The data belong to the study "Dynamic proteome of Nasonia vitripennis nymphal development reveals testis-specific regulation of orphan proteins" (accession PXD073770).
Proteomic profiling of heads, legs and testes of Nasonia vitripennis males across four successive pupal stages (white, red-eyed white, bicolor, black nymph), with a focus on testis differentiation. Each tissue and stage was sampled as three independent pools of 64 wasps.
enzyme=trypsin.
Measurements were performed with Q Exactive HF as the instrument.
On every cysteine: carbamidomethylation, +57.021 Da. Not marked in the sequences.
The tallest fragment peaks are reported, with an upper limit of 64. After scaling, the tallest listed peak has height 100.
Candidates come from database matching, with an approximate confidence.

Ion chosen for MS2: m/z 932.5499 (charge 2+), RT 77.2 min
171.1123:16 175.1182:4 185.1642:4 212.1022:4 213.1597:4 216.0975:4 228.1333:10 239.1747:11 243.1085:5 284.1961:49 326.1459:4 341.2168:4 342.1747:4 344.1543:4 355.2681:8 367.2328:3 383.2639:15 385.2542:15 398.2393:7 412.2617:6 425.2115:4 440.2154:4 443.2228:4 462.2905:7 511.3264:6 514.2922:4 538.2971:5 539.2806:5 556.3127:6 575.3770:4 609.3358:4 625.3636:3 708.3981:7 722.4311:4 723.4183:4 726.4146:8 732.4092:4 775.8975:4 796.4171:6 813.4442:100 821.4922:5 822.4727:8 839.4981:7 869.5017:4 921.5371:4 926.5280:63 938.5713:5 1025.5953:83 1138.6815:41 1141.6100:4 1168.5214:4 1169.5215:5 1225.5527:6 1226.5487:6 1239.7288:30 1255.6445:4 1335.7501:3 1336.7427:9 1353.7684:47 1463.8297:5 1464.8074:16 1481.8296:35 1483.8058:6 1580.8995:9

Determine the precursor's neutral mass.
1863.085 Da = 2 × (m/z − 1.00728).

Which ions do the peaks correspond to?
175.1182,y1
385.2542,y3
514.2922,y4
813.4442,y7
926.5280,y8
1025.5953,y9
1138.6815,y10
1239.7288,y11
1353.7684,y12
1481.8296,y13
1580.8995,y14
171.1123,b2
284.1961,b3
383.2639,b4
511.3264,b5
625.3636,b6
726.4146,b7
839.4981,b8
938.5713,b9
796.4171,y7-NH3
1335.7501,y12-H2O
1336.7427,y12-NH3
1463.8297,y13-H2O
1464.8074,y13-NH3
732.4092,y13-H2O++
708.3981,b7-H2O
821.4922,b8-H2O
822.4727,b8-NH3
921.5371,b9-NH3
355.2681,a4
185.1642,int(IV-CO)
213.1597,int(IV)
216.0975,int(NT)
228.1333,int(VQ)
243.1085,int(QN)
326.1459,int(QNT-H2O)
341.2168,int(IVQ)
342.1747,int(VQN)
344.1543,int(QNT)
443.2228,int(VQNT)

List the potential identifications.
VAIVQNTIVLPTTEPIR (0.99)

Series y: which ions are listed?
y1, y3, y4, y7, y8, y9, y10, y11, y12, y13 and y14.

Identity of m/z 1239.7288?
The m/z 1239.7288 peak is y11, meaning the last 11 residues (TIVLPTTEPIR), charge 1+.

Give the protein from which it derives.
Beta-ureidopropionase (100114526, A0A7M7G229), residues 79 to 95.

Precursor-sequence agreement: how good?
Calculated m/z 932.5488 implies an error of +1.2 ppm.